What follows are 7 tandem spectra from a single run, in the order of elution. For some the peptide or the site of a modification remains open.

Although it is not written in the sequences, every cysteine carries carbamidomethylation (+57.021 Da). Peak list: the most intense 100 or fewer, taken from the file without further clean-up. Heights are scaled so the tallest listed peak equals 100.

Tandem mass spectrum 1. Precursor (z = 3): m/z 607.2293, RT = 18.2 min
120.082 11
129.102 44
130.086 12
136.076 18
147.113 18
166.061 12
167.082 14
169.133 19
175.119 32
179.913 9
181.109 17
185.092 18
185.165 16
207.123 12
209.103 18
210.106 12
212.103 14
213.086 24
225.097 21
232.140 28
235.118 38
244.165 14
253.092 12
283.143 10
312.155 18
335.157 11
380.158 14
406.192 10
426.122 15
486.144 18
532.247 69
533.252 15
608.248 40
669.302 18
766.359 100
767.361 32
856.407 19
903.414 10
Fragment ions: none made
Potential peptides: unassigned
Measured neutral mass: 1818.666 Da

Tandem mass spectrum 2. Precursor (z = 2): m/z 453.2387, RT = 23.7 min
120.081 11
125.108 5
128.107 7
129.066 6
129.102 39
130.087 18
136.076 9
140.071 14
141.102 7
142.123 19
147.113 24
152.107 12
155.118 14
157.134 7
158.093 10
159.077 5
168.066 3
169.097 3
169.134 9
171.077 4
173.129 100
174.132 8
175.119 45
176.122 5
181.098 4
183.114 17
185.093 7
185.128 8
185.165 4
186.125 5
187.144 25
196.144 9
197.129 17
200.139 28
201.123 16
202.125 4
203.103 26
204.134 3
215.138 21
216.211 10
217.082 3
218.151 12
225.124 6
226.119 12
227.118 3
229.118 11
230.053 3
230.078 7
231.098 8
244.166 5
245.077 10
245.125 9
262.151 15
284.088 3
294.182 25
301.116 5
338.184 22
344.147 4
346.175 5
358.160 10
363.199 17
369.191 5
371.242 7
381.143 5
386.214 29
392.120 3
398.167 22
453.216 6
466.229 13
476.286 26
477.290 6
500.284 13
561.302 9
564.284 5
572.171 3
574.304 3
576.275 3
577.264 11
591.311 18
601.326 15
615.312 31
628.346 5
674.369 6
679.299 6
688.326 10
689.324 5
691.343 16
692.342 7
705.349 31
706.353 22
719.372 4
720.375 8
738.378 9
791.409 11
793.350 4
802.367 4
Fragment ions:
mz,ion
175.12,y1
262.15,y2
363.20,y3
476.29,y4
591.31,y5
705.35,y6
201.12,b2
158.09,y1-NH3
245.13,y2-NH3
346.18,y3-NH3
688.33,y6-NH3
183.11,b2-H2O
173.13,a2
174.13,a2 isotope
176.12,y1 isotope
202.13,b2 isotope
477.29,y4 isotope
689.32,y6-NH3 isotope
706.35,y6 isotope
Potential peptides:
  SLNDITSR (prob. 98%)
Formula: C36H64N12O15
Precursor error: +1.6 ppm
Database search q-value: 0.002
Protein match: Chaperone protein HscA (hscA, B4EZU4)
Location: 92-99
Protein's organism: Proteus mirabilis
Measured neutral mass: 904.463 Da

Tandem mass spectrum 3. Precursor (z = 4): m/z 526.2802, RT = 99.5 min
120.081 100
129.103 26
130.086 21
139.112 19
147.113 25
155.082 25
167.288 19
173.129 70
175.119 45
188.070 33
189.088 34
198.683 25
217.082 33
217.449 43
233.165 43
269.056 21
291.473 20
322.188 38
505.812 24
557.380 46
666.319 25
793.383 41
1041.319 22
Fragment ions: none made
Potential peptides: unidentified
Measured neutral mass: 2101.092 Da

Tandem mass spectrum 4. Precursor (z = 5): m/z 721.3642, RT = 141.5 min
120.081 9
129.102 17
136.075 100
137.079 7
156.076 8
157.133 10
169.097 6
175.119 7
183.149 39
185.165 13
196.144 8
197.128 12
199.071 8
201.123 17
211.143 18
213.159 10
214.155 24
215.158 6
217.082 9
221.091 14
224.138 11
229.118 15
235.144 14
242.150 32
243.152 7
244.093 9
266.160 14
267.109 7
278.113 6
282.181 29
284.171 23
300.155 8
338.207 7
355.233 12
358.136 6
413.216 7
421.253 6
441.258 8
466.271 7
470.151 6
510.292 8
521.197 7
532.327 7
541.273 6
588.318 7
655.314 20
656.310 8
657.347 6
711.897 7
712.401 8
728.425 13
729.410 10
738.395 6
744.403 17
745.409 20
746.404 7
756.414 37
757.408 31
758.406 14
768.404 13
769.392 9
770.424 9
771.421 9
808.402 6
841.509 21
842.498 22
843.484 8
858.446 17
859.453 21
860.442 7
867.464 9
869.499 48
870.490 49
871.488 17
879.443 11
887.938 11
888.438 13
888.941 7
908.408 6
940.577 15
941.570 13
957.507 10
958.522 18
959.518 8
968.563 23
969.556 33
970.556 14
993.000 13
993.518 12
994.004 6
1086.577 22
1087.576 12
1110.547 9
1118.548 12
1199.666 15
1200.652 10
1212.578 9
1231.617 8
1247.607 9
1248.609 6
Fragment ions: none made
Potential peptides: no peptide assigned
Measured neutral mass: 3601.785 Da

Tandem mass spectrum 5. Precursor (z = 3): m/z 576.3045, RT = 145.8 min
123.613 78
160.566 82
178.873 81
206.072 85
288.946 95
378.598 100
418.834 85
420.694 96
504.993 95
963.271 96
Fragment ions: none made
Potential peptides: unidentified
Measured neutral mass: 1725.892 Da

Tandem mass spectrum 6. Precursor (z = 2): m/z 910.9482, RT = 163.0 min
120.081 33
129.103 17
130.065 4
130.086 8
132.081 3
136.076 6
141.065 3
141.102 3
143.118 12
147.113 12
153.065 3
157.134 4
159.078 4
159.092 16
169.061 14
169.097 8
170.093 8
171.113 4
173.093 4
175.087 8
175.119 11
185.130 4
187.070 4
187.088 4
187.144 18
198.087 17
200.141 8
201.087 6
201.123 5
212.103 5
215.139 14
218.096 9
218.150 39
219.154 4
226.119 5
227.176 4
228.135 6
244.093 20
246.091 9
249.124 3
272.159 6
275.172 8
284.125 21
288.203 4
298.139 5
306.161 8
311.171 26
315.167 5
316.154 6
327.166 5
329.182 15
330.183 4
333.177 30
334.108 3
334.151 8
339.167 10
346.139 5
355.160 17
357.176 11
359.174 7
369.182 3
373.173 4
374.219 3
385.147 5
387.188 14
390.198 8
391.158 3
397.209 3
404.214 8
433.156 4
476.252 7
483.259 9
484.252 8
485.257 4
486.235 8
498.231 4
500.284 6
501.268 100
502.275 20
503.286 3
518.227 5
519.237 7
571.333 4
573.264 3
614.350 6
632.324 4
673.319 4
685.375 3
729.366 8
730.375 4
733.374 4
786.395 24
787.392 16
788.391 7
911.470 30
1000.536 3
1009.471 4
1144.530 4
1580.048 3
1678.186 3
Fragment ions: none made
Potential peptides: none found
Measured neutral mass: 1819.882 Da

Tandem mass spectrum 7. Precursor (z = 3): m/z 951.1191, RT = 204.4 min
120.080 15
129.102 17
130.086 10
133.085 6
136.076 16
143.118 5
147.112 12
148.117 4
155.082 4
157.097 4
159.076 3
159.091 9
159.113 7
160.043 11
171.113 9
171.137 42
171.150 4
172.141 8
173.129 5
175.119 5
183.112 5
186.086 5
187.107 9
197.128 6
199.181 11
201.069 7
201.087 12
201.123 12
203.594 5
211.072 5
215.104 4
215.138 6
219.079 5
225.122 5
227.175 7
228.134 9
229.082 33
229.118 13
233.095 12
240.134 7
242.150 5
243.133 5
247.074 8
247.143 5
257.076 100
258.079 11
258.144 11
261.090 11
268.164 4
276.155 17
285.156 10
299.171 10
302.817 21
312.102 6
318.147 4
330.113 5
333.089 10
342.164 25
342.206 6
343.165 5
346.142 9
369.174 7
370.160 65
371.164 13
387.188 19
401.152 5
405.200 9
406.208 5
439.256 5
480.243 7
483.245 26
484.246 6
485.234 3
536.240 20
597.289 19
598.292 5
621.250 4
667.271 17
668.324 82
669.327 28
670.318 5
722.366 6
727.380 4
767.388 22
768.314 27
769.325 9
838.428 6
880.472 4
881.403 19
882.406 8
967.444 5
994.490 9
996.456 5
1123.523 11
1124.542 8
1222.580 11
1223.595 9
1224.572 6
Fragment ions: none made
Potential peptides: no peptide assigned
Measured neutral mass: 2850.335 Da

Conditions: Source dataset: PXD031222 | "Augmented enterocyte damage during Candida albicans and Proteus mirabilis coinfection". Species listed for the study: Candida albicans and Proteus mirabilis HI4320. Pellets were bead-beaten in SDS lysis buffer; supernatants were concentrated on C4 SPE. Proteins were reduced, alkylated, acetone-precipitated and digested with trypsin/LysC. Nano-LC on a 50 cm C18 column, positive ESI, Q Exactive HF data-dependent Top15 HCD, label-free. Sample details: strain: HI4320; medium: KBM cell culture medium; treatment: none (unconditioned medium); time: 5 h. Proteins were digested with trypsin. Run on Q Exactive HF.